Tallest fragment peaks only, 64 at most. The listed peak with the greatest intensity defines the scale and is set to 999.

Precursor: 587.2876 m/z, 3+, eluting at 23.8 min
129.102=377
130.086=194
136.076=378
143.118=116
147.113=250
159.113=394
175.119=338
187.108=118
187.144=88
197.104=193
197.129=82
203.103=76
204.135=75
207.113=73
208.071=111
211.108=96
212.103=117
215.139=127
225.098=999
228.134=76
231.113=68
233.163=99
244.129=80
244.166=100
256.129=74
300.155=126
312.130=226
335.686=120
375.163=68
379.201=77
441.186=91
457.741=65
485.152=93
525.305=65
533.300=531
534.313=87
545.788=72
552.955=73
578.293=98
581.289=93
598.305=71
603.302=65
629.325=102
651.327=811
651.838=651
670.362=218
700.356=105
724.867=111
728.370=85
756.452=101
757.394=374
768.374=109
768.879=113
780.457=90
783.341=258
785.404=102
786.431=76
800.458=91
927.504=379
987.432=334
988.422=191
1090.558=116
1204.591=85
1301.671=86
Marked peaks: 175.12 y1 | 533.30 y5 | 670.36 y6 | 335.69 y6++ | 757.39 y7 | 379.20 y7++ | 927.50 y9 | 1090.56 y10 | 545.79 y10++ | 1204.59 y11 | 1301.67 y12 | 651.33 y12++ | 724.87 y13++ | 768.37 y14++ | 225.10 b2 | 312.13 b3 | 441.19 b4-H2O | 197.10 a2 | 581.29 parent-H2O+++ | 187.14 internal LT-CO | 197.13 internal LT-H2O | 212.10 internal PN | 215.14 internal LT | 375.16 internal PNY | 136.08 Imm-Y | 768.88 y14++ 13C
Likeliest peptide: SHSFPNYGLSHGLTSR 99%
Calculated monoisotopic mass: 1758.8438 Da
Share of listed intensity explained: 53%
Backbone bonds with an ion: 10 of 15
Protein match: Haloacid dehalogenase-like hydrolase domain-containing protein 3 (HDHD3, Q9BSH5)
Organism: Homo sapiens
Precursor neutral mass: 1758.841 Da

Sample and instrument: Sample: Homo sapiens. Sample conditions: run type: fraction series; strain: Hep3B; material: cells; health: hepatocellular carcinoma; method: Q Exactive, data-dependent LC-MS/MS; fraction: fraction 10. Peptides were fragmented with HCD.